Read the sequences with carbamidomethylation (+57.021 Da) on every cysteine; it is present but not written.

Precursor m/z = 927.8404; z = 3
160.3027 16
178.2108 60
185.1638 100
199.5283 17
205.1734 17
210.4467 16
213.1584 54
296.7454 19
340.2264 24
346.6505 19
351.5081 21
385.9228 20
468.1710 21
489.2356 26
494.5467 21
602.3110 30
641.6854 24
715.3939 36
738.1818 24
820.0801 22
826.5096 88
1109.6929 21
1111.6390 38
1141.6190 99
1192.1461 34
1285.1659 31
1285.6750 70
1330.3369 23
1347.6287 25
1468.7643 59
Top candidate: LVGETPIYDIIVGNGEGEVPLAKLER (60%)
Neutral mass: 2780.499 Da
Fragment annotation:
  185.16 a2
  213.16 b2
  602.31 internal PIYDI
  715.39 internal PIYDII
  826.51 y7
  1111.64 y10
  1141.62 y21^2
  1192.15 y22^2
  1285.17 y24^2
  1285.68 y24^2+i
  1468.76 y14

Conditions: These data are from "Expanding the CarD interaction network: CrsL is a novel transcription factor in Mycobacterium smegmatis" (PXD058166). The sample analysed here came from Mycolicibacterium smegmatis. Recorded for this sample: material: cells; genotype: wild type (untagged); time: exponential phase (6 h); medium: Middlebrook 7H9 with 0.2% glycerol and 0.05% Tween 80; extract: anti-FLAG immunoprecipitation eluate. Proteins were digested with trypsin. Acquired on Orbitrap Fusion Lumos with HCD.